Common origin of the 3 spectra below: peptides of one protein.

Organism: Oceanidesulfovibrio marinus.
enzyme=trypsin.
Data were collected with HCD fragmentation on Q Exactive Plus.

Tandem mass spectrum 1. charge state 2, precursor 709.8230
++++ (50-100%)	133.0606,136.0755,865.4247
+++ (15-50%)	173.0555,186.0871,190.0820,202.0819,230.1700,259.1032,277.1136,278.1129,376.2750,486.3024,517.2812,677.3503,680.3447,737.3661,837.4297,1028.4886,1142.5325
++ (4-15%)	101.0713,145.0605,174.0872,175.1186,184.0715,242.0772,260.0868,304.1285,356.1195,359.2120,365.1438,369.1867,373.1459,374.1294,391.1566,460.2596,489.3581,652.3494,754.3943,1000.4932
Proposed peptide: (tmt)-ETGYGQYNSGN, 99%
Peaks accounted for: 133.0606 y1 | 190.0820 y2 | 277.1136 y3 | 391.1566 y4 | 359.2120 b1 | 460.2596 b2 | 517.2812 b3 | 680.3447 b4 | 737.3661 b5 | 865.4247 b6 | 1028.4886 b7 | 1142.5325 b8 | 173.0555 y2-NH3 | 259.1032 y3-H2O | 260.0868 y3-NH3 | 373.1459 y4-H2O | 374.1294 y4-NH3 | 652.3494 a4 | 837.4297 a6 | 1000.4932 a7 | 145.0605 int SG | 174.0872 int NS-CO | 184.0715 int NS-H2O | 186.0871 int GQ | 202.0819 int NS | 278.1129 int YN | 365.1438 int YNS | 101.0713 imm(Q) | 136.0755 imm(Y) | 230.1700 cleaved tag

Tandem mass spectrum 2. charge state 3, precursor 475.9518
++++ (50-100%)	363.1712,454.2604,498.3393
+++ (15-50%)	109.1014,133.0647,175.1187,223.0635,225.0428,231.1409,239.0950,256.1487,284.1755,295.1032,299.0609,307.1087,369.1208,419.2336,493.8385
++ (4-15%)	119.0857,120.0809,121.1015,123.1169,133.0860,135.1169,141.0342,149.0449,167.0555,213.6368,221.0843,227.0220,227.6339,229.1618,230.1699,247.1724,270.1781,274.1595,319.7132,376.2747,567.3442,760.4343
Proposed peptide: (tmt)-SHLVFDPLIR, 95%
Peaks accounted for: 175.1187 y1 | 498.3393 y4 | 760.4343 y6 | 454.2604 b2 | 227.6339 b2²⁺ | 567.3442 b3 | 284.1755 b3²⁺ | 120.0809 imm(F) | 230.1699 cleaved tag

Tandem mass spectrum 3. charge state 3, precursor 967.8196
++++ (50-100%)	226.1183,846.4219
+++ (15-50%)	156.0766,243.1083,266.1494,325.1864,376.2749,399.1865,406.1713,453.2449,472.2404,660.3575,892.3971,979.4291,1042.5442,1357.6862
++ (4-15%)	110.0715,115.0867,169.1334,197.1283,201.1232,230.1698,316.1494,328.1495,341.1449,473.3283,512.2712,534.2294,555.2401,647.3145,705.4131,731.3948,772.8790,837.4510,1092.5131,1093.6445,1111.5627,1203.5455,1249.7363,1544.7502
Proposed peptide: (tmt)-LAMDADPVSLDPQVQLSGGMLQYSH, 99%
Peaks accounted for: 156.0766 y1 | 243.1083 y2 | 406.1713 y3 | 534.2294 y4 | 647.3145 y5 | 892.3971 y8 | 979.4291 y9 | 1092.5131 y10 | 1544.7502 y14 | 772.8790 y14²⁺ | 660.3575 b4 | 731.3948 b5 | 846.4219 b6 | 1042.5442 b8 | 1357.6862 b11 | 1203.5455 y11-NH3 | 1111.5627 b9-H2O | 169.1334 int PV-CO | 197.1283 int PV | 201.1232 int SL | 226.1183 int PQ | 316.1494 int SLD | 325.1864 int PQV | 341.1449 int DPQ | 399.1865 int DPVS | 453.2449 int PQVQ | 512.2712 int PVSLD | 110.0715 imm(H) | 230.1698 cleaved tag

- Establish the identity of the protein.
  ABC transporter substrate-binding protein (DQK91_19555, A0A6P1ZEQ2).

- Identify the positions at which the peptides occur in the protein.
  LAMDADPVSLDPQVQLSGGMLQYSH (27-51), SHLVFDPLIR (50-59), ETGYGQYNSGN (431-441).

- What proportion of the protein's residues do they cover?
  Coverage = 44/516 residues = 9%.